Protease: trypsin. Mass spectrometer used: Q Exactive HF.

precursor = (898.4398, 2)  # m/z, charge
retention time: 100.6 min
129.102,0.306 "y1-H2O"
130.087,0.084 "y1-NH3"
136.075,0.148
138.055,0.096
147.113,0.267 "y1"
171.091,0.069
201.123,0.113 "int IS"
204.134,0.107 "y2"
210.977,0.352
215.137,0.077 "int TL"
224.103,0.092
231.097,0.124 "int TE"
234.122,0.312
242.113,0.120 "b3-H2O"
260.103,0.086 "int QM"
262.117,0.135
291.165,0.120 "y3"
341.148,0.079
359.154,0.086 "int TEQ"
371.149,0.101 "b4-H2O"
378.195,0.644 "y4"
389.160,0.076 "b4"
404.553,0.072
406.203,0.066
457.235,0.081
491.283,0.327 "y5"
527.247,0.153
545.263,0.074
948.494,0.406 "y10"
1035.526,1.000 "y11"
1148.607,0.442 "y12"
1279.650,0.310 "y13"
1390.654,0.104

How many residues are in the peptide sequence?
Residues: 18.

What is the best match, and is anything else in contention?
ASTEQMISGADTLLSSGK [0.99]

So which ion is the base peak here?
The annotation at m/z 1035.526 is y11, which stands for the last 11 residues (SGADTLLSSGK), charge 1+.